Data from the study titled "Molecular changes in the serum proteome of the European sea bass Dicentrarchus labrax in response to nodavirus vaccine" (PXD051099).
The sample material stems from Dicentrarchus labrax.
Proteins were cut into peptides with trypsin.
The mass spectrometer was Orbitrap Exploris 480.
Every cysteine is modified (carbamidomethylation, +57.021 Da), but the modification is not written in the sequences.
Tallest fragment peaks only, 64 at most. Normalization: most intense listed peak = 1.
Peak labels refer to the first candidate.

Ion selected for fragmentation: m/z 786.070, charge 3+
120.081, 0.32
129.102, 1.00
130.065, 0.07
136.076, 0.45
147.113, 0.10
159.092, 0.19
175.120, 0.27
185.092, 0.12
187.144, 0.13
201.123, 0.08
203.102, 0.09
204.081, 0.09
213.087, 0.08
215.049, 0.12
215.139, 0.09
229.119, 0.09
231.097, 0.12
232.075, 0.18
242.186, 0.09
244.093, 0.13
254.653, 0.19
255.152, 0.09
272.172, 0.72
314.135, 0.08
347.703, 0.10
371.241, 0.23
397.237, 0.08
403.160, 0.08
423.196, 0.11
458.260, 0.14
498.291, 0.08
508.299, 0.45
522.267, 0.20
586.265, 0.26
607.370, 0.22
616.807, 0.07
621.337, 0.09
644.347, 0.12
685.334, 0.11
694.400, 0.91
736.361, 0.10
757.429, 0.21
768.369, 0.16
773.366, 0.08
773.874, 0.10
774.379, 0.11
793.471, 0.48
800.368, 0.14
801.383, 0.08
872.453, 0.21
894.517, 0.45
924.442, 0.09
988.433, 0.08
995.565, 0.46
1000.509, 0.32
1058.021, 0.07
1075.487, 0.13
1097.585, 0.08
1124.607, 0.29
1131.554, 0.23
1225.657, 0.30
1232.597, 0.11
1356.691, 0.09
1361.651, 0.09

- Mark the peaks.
  175.12,y1+ +R
272.17,y2+ +P
371.24,y3+ +V
508.30,y4+ +H
254.65,y4++
607.37,y5+ +V
694.40,y6+ +S
347.70,y6++
793.47,y7+ +V
397.24,y7++
894.52,y8+ +T
995.57,y9+ +T
498.29,y9++
1124.61,y10+ +E
1225.66,y11+ +T
1356.69,y12+ +M
1058.02,y18++
242.19,b2+ +KL
458.26,b4+ +TD
644.35,b5+ +W
757.43,b6+ +L
872.45,b7+ +D
1000.51,b8+ +Q
1131.55,b9+ +M
1232.60,b10+ +T
616.81,b10++
1361.65,b11+ +E
773.37,b13-H2O++
185.09,int. TT-H2O
187.14,int. LT-CO
201.12,int. TV
203.10,int. TT
213.09,int. TE-H2O
215.14,int. LT
229.12,int. LD
231.10,int. TE
244.09,int. DQ
403.16,int. TDW
159.09,imm. W
773.87,b13-H2O++ iso1
774.38,b13-H2O++ iso2

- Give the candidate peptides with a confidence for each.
  * KLTDWLDQMTETTVSVHVPR: 99%